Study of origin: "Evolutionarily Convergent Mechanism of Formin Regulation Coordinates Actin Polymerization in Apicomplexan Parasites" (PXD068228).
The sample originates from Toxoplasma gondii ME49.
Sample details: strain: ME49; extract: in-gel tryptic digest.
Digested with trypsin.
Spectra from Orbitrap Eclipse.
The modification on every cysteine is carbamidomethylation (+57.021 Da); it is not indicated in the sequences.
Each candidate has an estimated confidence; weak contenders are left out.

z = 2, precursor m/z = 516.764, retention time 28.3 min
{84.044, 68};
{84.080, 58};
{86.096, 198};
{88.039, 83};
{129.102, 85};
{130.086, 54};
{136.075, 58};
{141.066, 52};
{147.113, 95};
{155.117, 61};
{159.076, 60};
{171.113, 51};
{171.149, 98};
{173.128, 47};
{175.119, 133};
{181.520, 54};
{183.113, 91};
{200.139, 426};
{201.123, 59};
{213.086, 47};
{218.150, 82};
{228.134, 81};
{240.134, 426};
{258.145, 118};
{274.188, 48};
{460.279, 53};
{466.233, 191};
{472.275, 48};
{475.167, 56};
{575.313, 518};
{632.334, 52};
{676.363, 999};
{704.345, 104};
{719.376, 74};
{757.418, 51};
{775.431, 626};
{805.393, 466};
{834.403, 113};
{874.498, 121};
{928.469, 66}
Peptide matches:
1) NLTEDELAK - confident
Molecular formula: C43H73N11O18
Bond coverage: 5 of 8
Protein: Glucosephosphate-mutase GPM2 (GPM2, S8GS96)
Neutral mass: 1031.513 Da
Stretches of unproven order: N1-L2, E4-D5, E6-L7
Explained peaks: 147.113 = y1 | 218.150 = y2 | 460.279 = y4 | 704.345 = y6 | 805.393 = y7 | 228.134 = b2 | 129.102 = y1-H2O | 130.086 = y1-NH3 | 201.123 = y2-NH3 | 200.139 = a2 | 475.167 = internal TEDE | 84.044 = imm. E-H2O | 84.080 = imm. K-NH3 | 86.096 = imm. L/I | 88.039 = imm. D